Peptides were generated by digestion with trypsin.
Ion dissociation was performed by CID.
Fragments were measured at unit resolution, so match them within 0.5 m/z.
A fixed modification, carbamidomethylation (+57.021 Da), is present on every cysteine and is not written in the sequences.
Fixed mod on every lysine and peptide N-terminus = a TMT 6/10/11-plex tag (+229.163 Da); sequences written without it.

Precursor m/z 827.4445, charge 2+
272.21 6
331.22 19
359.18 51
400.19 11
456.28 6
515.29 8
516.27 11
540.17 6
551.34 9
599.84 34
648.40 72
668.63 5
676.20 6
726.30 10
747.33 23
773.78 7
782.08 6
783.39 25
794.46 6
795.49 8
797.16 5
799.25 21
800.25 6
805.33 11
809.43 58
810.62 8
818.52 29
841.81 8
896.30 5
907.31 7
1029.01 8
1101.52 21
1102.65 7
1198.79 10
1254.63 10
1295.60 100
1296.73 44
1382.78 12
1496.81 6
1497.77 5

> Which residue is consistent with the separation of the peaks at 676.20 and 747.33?
The gap amounts to 71.13; the matching residue is alanine (A) at residue mass 71.04.

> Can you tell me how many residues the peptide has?
13 residues long.

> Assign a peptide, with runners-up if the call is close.
EPPPGAEAYIPQR [confident]

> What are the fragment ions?
331.22 a1, 359.18 b1, 400.19 y3, 456.28 b2, 551.34 y10++, 599.84 y11++, 648.40 y12++, 676.20 y5, 747.33 y6, 818.52 p-H2O++, 907.31 b7, 1101.52 y10, 1102.65 y10 isotope, 1254.63 b10, 1295.60 y12, 1296.73 y12 isotope

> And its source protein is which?
Phospholipid-transporting ATPase IH (ATP11A, P98196), residues 32 to 44.

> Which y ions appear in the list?
y3, y5, y6, y10, y11 and y12.